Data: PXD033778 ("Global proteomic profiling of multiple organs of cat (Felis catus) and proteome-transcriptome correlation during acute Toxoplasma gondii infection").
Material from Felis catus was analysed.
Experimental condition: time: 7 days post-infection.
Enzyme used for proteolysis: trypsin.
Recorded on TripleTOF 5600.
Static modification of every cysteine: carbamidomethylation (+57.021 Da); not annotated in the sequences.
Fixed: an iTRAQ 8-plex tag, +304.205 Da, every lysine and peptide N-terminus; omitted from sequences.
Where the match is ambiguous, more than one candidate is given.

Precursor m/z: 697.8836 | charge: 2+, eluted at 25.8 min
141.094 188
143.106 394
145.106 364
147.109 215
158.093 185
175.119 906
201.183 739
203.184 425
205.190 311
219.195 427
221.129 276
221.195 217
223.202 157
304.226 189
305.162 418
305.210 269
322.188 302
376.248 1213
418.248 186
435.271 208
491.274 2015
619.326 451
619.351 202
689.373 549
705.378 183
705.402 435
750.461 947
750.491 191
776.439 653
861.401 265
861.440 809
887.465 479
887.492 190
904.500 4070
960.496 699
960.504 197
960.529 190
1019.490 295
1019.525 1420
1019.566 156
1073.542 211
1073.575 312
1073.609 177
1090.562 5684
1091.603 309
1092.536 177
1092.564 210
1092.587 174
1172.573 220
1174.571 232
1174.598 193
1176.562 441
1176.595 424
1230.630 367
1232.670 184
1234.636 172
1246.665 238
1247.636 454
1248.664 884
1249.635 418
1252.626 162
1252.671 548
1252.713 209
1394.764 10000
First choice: ADQAGNVIFR
Chance of being right: 99%
Modified residues: only the fixed ones | Molecular formula: C54[13C]7H99N18[15N]O18 | Calculated mass: 1393.7621 Da | Intensity explained: 57% | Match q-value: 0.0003 | Organism: Felis catus | Precursor neutral mass: 1393.753 Da | Order not shown by the fragments: G5-N6
Assigned peaks:
y1-NH3	158.093
y1	175.119
y2-NH3	305.162
whole tag	305.210
y2	322.188
b1	376.248
y3-NH3	418.248
y3	435.271
b2	491.274
b3	619.326
precursor-NH3^2	689.373
y6	705.402
y7	776.439
b6	861.440
y8-NH3	887.465
y8	904.500
b7	960.504
y9	1019.525
b8	1073.575
precursor	1394.764